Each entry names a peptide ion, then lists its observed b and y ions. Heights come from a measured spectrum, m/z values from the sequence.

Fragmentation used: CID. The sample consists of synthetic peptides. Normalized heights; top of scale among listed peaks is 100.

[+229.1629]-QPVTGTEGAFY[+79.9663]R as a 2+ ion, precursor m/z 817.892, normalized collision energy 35
358.229	57	b1
418.149	3	y2
455.282	3	b2
490.697	2	y8(2+)
554.350	17	b3
565.217	5	y3
590.755	2	y10(2+)
636.254	4	y4
639.282	4	y11(2+)
655.398	10	b4
693.276	43	y5
712.419	8	b5
923.366	5	y7
942.509	30	b7
980.387	15	y8
999.531	5	b8
1070.568	10	b9
1081.435	18	y9
1180.503	10	y10
1217.636	7	b10
1277.556	100	y11
1460.666	8	b11

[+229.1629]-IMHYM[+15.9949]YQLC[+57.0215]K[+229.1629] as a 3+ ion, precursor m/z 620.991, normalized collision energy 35
268.657	1	y2(2+)
306.180	8	b3(2+)
343.254	4	b1
376.276	23	y1
387.712	27	b4(2+)
389.228	4	y4(2+)
461.230	80	b5(2+)
470.760	4	y5(2+)
474.295	9	b2
536.306	100	y2
542.761	41	b6(2+)
544.278	7	y6(2+)
606.791	99	b7(2+)
611.354	31	b3
649.390	81	y3
663.333	53	b8(2+)
694.339	3	y8(2+)
743.348	9	b9(2+)
759.859	4	y9(2+)
774.417	15	b4
777.449	24	y4
921.452	8	b5
940.512	28	y5
1084.516	5	b6
1087.548	4	y6

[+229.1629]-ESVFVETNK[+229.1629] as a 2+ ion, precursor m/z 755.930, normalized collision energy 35
359.213	34	b1
376.276	28	y1
446.245	46	b2
490.319	23	y2
545.313	63	b3
591.366	79	y3
692.382	82	b4
720.409	77	y4
791.450	55	b5
819.477	57	y5
920.493	66	b6
966.546	100	y6
1021.540	17	b7
1065.614	29	y7
1135.583	16	b8
1152.646	56	y8

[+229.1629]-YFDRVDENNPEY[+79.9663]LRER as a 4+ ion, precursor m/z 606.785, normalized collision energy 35
175.119	2	y1
230.635	7	y3(2+)
287.177	12	y4(2+)
304.162	5	y2
393.234	4	b1
406.219	12	b4(2+)
408.692	29	y5(2+)
455.753	6	b5(2+)
460.263	3	y3
473.213	5	y6(2+)
505.547	1	y11(3+)
513.266	100	b6(2+)
521.740	48	y7(2+)
538.570	2	y12(3+)
540.302	4	b2
573.347	3	y4
577.788	28	b7(2+)
578.761	25	y8(2+)
590.604	47	y13(3+)
628.946	1	y14(3+)
634.809	43	b8(2+)
635.782	18	y9(2+)
655.329	29	b3
677.969	14	y15(3+)
691.831	93	b9(2+)
700.304	11	y10(2+)
707.660	16	b14(3+)
740.357	7	b10(2+)
750.674	20	b15(3+)
757.817	36	y11(2+)
804.878	34	b11(2+)
807.351	8	y12(2+)
816.376	25	y5
885.402	2	y13(2+)
910.498	1	b5
926.393	12	b12(2+)
945.419	5	y6
982.935	4	b13(2+)
1025.525	2	b6
1042.472	8	y7

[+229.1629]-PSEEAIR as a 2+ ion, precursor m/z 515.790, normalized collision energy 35
175.119	37	y1
288.203	6	y2
327.223	3	b1
359.240	55	y3
414.255	16	b2
488.283	62	y4
543.298	43	b3
617.325	11	y5
672.340	86	b4
704.357	11	y6
743.377	100	b5
856.461	78	b6

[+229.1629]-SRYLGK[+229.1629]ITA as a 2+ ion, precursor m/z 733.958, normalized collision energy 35
317.202	4	b1
473.303	13	b2
575.861	9	y8(2+)
582.369	83	b6(2+)
636.367	5	b3
638.911	100	b7(2+)
661.445	6	y4
689.435	94	b8(2+)
718.466	28	y5
749.451	6	b4
806.472	4	b5
831.550	9	y6
994.613	30	y7
1150.715	3	y8
1163.730	3	b6
1276.814	2	b7

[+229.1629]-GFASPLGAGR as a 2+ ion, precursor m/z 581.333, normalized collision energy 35
175.119	12	y1
232.140	4	y2
287.192	36	b1
303.178	4	y3
360.199	17	y4
434.260	59	b2
438.240	1	y9(2+)
473.283	6	y5
505.297	71	b3
570.336	53	y6
592.329	100	b4
657.368	51	y7
689.382	5	b5
728.405	75	y8
802.466	80	b6
859.488	55	b7
875.473	44	y9
930.525	57	b8
987.546	49	b9

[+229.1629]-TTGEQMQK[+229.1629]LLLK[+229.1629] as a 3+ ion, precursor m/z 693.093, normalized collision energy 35
331.218	20	b1
376.276	70	y1
432.266	10	b2
489.360	75	y2
536.897	20	y5(2+)
600.926	20	y6(2+)
602.444	65	y3
618.330	40	b4
666.446	20	y7(2+)
681.876	45	b8(2+)
715.528	50	y4
730.475	60	y8(2+)
738.418	75	b9(2+)
746.388	30	b5
794.960	95	b10(2+)
823.507	45	y10(2+)
851.502	100	b11(2+)
874.031	90	y11(2+)
877.429	15	b6
1005.487	20	b7
1072.786	10	y5

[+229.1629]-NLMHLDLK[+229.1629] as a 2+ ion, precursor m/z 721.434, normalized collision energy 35
344.213	19	b1
359.239	6	y4(2+)
376.276	20	y1
427.768	2	y5(2+)
457.297	27	b2
477.257	2	b6(2+)
489.360	100	y2
549.831	1	y7(2+)
588.338	34	b3
604.387	23	y3
725.397	13	b4
838.481	14	b5
854.530	36	y5
953.508	72	b6
985.570	21	y6
1066.592	10	b7
1098.654	9	y7

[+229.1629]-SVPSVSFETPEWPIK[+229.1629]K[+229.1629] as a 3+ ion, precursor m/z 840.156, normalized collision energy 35
317.202	20	b1
367.270	3	y2(2+)
376.276	23	y1
416.271	41	b2
472.339	59	y4(2+)
513.323	2	b3
565.379	92	y5(2+)
600.355	13	b4
629.900	6	y6(2+)
678.426	83	y7(2+)
699.424	26	b5
728.950	54	y8(2+)
733.534	20	y2
786.456	39	b6
793.471	12	y9(2+)
846.618	7	y3
867.006	8	y10(2+)
910.522	24	y11(2+)
933.524	12	b7
943.670	100	y4
960.056	10	y12(2+)
1003.572	5	y13(2+)
1052.098	76	y14(2+)
1062.567	40	b8
1072.096	25	b15(2+)
1101.632	17	y15(2+)
1129.750	20	y5
1163.615	60	b9
1258.792	5	y6
1355.845	45	y7
1389.710	34	b11
1456.893	8	y8
1575.789	9	b12
1585.935	2	y9
1820.036	1	y11